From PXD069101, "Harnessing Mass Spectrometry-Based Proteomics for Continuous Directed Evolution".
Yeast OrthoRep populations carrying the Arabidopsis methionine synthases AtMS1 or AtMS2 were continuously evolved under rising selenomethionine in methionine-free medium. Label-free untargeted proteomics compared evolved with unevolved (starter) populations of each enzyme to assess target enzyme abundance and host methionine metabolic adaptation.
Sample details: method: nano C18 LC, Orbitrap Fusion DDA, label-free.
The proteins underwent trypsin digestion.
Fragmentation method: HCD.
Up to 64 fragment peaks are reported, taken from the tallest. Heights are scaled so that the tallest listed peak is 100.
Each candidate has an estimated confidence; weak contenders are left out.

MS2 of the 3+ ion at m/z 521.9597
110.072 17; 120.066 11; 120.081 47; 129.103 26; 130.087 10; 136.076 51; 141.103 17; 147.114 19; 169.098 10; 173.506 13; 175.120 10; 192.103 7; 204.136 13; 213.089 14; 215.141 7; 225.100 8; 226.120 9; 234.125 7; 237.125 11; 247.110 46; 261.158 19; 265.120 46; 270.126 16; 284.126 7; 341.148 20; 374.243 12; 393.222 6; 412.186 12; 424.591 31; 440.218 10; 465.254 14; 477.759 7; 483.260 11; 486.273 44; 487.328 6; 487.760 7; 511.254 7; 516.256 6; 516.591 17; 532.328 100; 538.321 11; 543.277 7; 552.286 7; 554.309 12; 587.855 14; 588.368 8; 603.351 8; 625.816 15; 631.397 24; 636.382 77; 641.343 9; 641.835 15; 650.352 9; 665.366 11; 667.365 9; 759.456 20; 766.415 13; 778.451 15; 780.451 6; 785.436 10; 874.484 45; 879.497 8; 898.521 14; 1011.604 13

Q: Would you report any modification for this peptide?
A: None to report.

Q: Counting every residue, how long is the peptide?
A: The peptide is 13 residues long.

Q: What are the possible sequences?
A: EYPVRPAYTLLNK [99%]

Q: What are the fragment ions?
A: y11++ = 636.382 | immonium Y = 136.076 | a2 = 265.120 | y11+++ = 424.591 | y1-H2O = 129.103 | y2 = 261.158 | y1 = 147.114 | y10++ = 587.855 | y3 = 374.243 | y9++ = 538.321 | y1-NH3 = 130.087 | y4 = 487.328